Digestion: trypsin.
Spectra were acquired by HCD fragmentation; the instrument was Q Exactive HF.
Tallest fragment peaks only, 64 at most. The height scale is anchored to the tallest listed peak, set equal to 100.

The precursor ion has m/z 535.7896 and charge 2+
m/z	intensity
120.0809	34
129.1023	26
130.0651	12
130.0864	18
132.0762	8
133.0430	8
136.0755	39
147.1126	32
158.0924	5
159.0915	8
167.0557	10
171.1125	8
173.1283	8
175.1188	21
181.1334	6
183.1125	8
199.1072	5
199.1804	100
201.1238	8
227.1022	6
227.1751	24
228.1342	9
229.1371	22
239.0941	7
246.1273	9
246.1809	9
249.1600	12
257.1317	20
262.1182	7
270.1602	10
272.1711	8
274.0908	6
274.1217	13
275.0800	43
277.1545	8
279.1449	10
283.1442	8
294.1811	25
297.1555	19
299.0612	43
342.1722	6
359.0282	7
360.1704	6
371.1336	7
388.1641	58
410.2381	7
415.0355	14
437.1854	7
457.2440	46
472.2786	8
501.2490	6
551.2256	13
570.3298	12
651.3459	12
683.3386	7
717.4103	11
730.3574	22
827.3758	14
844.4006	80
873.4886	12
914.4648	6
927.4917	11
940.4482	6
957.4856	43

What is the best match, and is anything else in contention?
- ILNC(+57.02)IYFK 0.99

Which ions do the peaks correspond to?
199.1804 (a2) | 844.4006 (y6) | 388.1641 (internal LNC(+57.02)) | 457.2440 (y3) | 275.0800 (internal NC(+57.02)) | 957.4856 (y7) | 136.0755 (immonium Y) | 120.0809 (immonium F) | 147.1126 (y1) | 129.1023 (y1-H2O) | 294.1811 (y2) | 227.1751 (b2) | 730.3574 (y5) | 130.0864 (y1-NH3) | 827.3758 (y6-NH3) | 551.2256 (internal NC(+57.02)IY) | 274.1217 (internal C(+57.02)I) | 570.3298 (y4) | 228.1342 (internal LN) | 246.1273 (internal C(+57.02)I-CO) | 277.1545 (y2-NH3) | 133.0430 (immonium C(cam)) | 437.1854 (internal C(+57.02)IY) | 501.2490 (b4)

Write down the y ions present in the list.
y1, y2, y3, y4, y5, y6 and y7.